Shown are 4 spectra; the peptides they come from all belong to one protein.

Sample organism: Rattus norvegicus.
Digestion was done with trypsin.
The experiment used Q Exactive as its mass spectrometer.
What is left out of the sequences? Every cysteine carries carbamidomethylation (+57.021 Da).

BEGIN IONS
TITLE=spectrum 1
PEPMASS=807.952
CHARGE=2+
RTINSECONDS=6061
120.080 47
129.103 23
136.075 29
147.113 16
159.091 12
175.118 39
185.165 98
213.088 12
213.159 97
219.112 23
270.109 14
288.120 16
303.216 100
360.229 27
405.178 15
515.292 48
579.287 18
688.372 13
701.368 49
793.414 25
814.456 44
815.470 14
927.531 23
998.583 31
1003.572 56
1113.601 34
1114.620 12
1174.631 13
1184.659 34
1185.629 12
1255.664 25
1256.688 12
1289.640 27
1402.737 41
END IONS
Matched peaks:
| m/z | ion |
|---|---|
| 175.118 | y1 |
| 303.216 | y2 |
| 515.292 | y4 |
| 701.368 | y5 |
| 814.456 | y6 |
| 927.531 | y7 |
| 998.583 | y8 |
| 1113.601 | y9 |
| 1184.659 | y10 |
| 1255.664 | y11 |
| 1402.737 | y12 |
| 213.159 | b2 |
| 360.229 | b3 |
| 688.372 | b7 |
| 185.165 | a2 |
| 213.088 | int PD |
| 219.112 | int FA |
| 405.178 | int FAAD |
| 120.080 | imm F |
| 159.091 | imm W |
Likeliest peptide: IVFAADALLWPDKR [0.99]

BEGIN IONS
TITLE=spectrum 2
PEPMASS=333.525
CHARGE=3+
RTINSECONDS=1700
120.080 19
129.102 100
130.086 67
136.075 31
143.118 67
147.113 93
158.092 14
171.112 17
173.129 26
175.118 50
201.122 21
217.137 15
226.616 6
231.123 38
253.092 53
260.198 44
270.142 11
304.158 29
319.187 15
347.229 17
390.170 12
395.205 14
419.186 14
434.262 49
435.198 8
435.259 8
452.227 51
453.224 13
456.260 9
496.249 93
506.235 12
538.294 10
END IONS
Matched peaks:
| m/z | ion |
|---|---|
| 147.113 | y1 |
| 260.198 | y2 |
| 347.229 | y3 |
| 434.262 | y4 |
| 452.227 | b4 |
| 226.616 | b4²⁺ |
| 129.102 | y1-H2O |
| 130.086 | y1-NH3 |
| 319.187 | b3-H2O |
| 435.198 | b4-NH3 |
Likeliest peptide: AKHDISSIK [0.99]

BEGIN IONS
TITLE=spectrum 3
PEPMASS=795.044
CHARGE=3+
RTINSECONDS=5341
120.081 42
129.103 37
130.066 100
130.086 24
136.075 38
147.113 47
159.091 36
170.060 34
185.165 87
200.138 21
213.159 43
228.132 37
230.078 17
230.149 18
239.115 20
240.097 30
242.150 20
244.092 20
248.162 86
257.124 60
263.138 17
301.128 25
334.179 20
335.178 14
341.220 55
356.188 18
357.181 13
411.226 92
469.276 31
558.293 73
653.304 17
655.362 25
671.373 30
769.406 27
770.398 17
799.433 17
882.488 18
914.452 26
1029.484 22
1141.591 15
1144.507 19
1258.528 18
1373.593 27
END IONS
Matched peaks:
| m/z | ion |
|---|---|
| 147.113 | y1 |
| 248.162 | y2 |
| 411.226 | y3 |
| 558.293 | y4 |
| 671.373 | y5 |
| 799.433 | y6 |
| 914.452 | y7 |
| 1029.484 | y8 |
| 1144.507 | y9 |
| 1373.593 | y11 |
| 213.159 | b2 |
| 341.220 | b3 |
| 469.276 | b4 |
| 655.362 | b5 |
| 769.406 | b6 |
| 882.488 | b7 |
| 129.103 | y1-H2O |
| 130.086 | y1-NH3 |
| 230.149 | y2-H2O |
| 185.165 | a2 |
| 200.138 | int VQ-CO |
| 228.132 | int VQ |
| 230.078 | int DN |
| 242.150 | int LQ |
| 244.092 | int QD |
| 257.124 | int QQ |
| 301.128 | int WN |
| 120.081 | imm F |
| 136.075 | imm Y |
| 159.091 | imm W |
Likeliest peptide: LVQQWNLQDNDDDQLFYTK [0.99]

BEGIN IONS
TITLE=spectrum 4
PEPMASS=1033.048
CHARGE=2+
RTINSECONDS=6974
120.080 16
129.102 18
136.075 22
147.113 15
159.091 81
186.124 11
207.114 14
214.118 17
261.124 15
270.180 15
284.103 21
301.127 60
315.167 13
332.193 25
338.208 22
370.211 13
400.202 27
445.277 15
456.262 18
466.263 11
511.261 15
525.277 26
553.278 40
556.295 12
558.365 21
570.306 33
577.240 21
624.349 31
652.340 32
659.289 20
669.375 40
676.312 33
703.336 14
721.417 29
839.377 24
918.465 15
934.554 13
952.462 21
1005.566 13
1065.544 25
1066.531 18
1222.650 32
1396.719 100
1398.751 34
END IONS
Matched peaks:
| m/z | ion |
|---|---|
| 147.113 | y1 |
| 332.193 | y3 |
| 445.277 | y4 |
| 558.365 | y5 |
| 721.417 | y6 |
| 1005.566 | y9 |
| 1396.719 | y12 |
| 270.180 | b3 |
| 456.262 | b4 |
| 570.306 | b5 |
| 669.375 | b6 |
| 186.124 | y2-H2O |
| 315.167 | y3-NH3 |
| 553.278 | b5-NH3 |
| 652.340 | b6-NH3 |
| 129.102 | a2 |
| 214.118 | int NV |
| 261.124 | int PY |
| 301.127 | int WN |
| 577.240 | int PYMAN |
| 676.312 | int PYMANV |
| 136.075 | imm Y |
| 159.091 | imm W |
Likeliest peptide: VGIWNVPYMANVYLIQGK [0.99]

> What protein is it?
Procollagen-lysine,2-oxoglutarate 5-dioxygenase 2 (Plod2, Q811A3).

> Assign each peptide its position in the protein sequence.
IVFAADALLWPDKR (136-149), LVQQWNLQDNDDDQLFYTK (179-197), AKHDISSIK (350-358), VGIWNVPYMANVYLIQGK (453-470).

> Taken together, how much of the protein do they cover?
The peptides cover 60 of the 737 residues, i.e. 8%.